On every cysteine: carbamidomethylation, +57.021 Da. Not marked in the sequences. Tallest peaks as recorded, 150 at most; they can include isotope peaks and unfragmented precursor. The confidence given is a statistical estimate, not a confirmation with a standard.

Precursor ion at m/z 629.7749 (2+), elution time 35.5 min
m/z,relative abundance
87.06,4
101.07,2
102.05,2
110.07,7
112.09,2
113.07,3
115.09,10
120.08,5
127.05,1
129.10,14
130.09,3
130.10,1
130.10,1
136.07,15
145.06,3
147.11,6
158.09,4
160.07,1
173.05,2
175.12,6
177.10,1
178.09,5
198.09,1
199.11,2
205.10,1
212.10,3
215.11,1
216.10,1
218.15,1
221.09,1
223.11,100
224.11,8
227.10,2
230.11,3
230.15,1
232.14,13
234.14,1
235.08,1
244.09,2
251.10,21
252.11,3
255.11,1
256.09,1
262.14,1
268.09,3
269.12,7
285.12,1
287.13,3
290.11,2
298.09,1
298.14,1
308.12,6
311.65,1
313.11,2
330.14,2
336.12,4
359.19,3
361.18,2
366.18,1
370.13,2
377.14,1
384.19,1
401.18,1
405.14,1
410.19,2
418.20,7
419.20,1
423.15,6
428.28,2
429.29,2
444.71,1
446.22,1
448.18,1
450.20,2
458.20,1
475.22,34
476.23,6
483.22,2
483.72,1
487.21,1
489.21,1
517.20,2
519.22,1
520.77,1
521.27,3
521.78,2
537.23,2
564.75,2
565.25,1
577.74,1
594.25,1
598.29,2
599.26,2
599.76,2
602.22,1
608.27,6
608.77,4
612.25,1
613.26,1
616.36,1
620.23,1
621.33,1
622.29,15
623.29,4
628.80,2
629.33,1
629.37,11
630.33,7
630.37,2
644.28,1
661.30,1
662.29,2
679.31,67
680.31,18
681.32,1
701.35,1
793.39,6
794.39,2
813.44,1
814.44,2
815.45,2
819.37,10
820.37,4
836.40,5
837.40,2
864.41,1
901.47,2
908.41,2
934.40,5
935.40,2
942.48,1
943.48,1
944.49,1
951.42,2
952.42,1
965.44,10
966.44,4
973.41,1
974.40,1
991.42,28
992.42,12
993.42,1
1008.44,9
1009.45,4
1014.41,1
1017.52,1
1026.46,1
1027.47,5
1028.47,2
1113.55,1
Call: SYGDR[Deamidated]GFGGEGR
Match confidence: probable
Calculated monoisotopic mass: 1257.5374 Da
Precursor error: -1.7 ppm
Intensity explained: 67%
Cleavages seen: 10 of 11
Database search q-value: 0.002
Protein match: Cold inducible RNA binding protein a (cirbpa, A0A671WTP3)
Taxon: Sparus aurata
Neutral mass: 1257.535 Da
Fragment annotation: 175.12 [y1], 232.14 [y2], 361.18 [y3], 418.20 [y4], 475.22 [y5], 622.29 [y6], 311.65 [y6++], 679.31 [y7], 836.40 [y8], 951.42 [y9], 1008.44 [y10], 251.10 [b2], 308.12 [b3], 423.15 [b4], 158.09 [y1-NH3], 215.11 [y2-NH3], 401.18 [y4-NH3], 458.20 [y5-NH3], 661.30 [y7-H2O], 662.29 [y7-NH3], 819.37 [y8-NH3], 410.19 [y8-NH3++], 934.40 [y9-NH3], 991.42 [y10-NH3], 577.74 [y11-NH3++], 290.11 [b3-H2O], 405.14 [b4-H2O], 620.23 [b6-NH3], 223.11 [a2], 145.06 [int. GD-CO], 173.05 [int. GD], 177.10 [int. GF-CO], 205.10 [int. GF], 221.09 [int. YG], 244.09 [int. GGE], 330.14 [int. GDR[Deamidated]], 336.12 [int. YGD], 102.05 [imm E], 112.09 [imm R-NH3], 120.08 [imm F], 136.07 [imm Y], 224.11 [a2 iso1], 252.11 [b2 iso1], 419.20 [y4 iso1], 476.23 [y5 iso1], 623.29 [y6 iso1], 680.31 [y7 iso1], 681.32 [y7 iso2], 820.37 [y8-NH3 iso1], 837.40 [y8 iso1], 935.40 [y9-NH3 iso1], 952.42 [y9 iso1], 992.42 [y10-NH3 iso1], 993.42 [y10-NH3 iso2], 1009.45 [y10 iso1]

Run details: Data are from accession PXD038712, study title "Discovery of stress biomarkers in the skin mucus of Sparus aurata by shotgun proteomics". Sample from Sparus aurata. Experimental condition: material: skin mucus; treatment: hypoxia. Protein cleavage by trypsin. Recorded on Q Exactive.